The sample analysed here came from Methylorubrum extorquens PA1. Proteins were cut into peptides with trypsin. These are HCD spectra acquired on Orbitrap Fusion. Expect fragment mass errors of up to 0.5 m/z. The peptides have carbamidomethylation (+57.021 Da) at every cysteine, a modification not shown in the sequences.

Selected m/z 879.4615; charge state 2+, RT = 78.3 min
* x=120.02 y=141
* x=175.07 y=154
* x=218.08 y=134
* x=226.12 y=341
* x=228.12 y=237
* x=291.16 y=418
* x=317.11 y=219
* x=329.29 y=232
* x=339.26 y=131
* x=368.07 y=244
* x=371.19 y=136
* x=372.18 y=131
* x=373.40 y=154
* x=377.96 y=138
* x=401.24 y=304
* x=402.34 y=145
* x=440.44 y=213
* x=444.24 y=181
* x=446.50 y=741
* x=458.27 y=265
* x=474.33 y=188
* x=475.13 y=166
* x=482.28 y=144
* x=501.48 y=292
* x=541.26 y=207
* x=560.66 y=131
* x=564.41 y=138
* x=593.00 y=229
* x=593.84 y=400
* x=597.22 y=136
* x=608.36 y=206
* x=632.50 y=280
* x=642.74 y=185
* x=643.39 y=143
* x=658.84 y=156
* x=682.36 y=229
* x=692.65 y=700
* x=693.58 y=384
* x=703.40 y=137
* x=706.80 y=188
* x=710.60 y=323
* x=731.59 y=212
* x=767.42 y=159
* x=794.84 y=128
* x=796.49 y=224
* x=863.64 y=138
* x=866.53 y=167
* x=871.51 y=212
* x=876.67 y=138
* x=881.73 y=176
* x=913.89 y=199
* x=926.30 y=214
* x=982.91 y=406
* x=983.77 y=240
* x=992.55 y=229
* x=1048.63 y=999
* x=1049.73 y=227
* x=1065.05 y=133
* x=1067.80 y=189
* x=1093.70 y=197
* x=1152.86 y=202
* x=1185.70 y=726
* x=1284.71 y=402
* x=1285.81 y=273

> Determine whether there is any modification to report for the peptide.
None to report.

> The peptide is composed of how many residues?
Its length is 15 residues.

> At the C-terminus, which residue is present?
Arginine (R)

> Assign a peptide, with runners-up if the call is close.
GLGFVVHGLWPQYER - 99%

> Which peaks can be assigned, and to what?
immonium F (120.02), y1 (175.07), b3 (228.12), b5 (474.33), y11 2+ or y5 (692.65), b7 (710.60), b8 (767.42), y13 2+ (794.84), y8 (1048.63), y8 13C (1049.73), y9 (1185.70), y10 (1284.71), y10 13C (1285.81)